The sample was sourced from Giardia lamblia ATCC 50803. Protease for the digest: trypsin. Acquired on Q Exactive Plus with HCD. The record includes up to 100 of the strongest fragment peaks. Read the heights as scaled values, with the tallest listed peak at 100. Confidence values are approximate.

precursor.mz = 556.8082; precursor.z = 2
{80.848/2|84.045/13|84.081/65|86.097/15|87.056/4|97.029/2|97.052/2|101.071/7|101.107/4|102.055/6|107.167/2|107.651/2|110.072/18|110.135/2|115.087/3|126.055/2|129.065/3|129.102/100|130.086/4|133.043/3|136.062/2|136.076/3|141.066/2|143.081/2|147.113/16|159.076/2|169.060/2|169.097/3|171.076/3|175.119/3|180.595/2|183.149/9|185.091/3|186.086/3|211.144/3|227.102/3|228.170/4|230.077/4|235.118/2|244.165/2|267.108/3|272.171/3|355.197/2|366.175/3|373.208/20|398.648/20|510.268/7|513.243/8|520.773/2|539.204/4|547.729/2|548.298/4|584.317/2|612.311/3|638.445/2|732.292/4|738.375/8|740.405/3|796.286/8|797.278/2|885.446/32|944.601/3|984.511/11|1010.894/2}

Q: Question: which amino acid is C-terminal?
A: It is lysine (K).

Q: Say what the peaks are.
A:
* 84.05 = Imm-E-H2O
* 84.08 = Imm-K-NH3
* 101.11 = a1
* 102.06 = Imm-E
* 110.07 = Imm-H
* 129.10 = y1-H2O
* 130.09 = y1-NH3
* 147.11 = y1
* 211.14 = b2-NH3
* 228.17 = b2
* 355.20 = y3-H2O
* 366.18 = internal VEH
* 373.21 = y3
* 510.27 = y4
* 513.24 = internal FVEH
* 548.30 = prec-NH3++
* 738.38 = y6
* 740.41 = b6
* 885.45 = y7
* 984.51 = y8

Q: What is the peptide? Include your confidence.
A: KVFVEHPEK
Assignment confidence: high
Also possible: nothing close

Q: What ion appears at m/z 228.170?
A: The annotation at m/z 228.170 is b2, which stands for the first 2 residues (KV), charge 1+.